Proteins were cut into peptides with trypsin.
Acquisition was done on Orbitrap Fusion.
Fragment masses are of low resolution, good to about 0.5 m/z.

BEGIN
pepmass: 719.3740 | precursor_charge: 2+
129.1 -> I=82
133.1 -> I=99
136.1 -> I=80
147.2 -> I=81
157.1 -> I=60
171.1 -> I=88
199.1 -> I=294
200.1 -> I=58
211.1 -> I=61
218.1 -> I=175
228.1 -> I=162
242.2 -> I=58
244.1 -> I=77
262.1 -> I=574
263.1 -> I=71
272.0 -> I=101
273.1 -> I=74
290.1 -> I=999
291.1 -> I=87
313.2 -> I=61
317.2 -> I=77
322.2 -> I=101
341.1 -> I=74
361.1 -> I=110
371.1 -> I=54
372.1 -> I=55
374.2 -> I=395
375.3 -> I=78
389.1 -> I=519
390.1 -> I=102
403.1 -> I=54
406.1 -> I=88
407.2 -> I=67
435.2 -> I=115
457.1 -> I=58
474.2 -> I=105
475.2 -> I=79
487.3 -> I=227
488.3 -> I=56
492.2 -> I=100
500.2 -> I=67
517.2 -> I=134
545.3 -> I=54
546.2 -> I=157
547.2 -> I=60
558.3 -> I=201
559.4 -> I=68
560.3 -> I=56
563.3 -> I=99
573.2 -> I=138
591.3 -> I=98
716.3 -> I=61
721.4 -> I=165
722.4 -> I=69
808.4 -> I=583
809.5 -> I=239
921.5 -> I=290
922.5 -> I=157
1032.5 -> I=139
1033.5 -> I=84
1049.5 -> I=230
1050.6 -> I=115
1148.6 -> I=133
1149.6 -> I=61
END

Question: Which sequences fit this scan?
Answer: C(+57.02)EVQISYAIGVAK
P(correct): 0.99

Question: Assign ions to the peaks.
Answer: y1-H2O (129.1), a1 (133.1), imm(Y) (136.1), y1 (147.2), y2 (218.1), a2 (262.1), b2-H2O (272.0), b2 (290.1), y3 (317.2), a3 (361.1), b3-H2O (371.1), b3-NH3 (372.1), y4 (374.2), y4 isotope (375.3), b3 (389.1), b3 isotope (390.1), y5 (487.3), y5 isotope (488.3), b4-NH3 (500.2), b4 (517.2), y6 (558.3), y6 isotope (559.4), y7 (721.4), y7 isotope (722.4), y8 (808.4), y8 isotope (809.5), y9 (921.5), y9 isotope (922.5), y10-NH3 (1032.5), y10-NH3 isotope (1033.5), y10 (1049.5), y10 isotope (1050.6), y11 (1148.6), y11 isotope (1149.6)

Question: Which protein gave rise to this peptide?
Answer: S-adenosylmethionine synthase (metK, Q10VU5), residues 316 to 328.

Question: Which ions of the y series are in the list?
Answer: y1, y2, y3, y4, y5, y6, y7, y8, y9, y10 and y11.

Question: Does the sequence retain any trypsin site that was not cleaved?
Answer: None were missed.

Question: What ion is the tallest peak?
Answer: m/z: 290.1 | Ion: b2 | Description: the first 2 residues (CE), charge 1+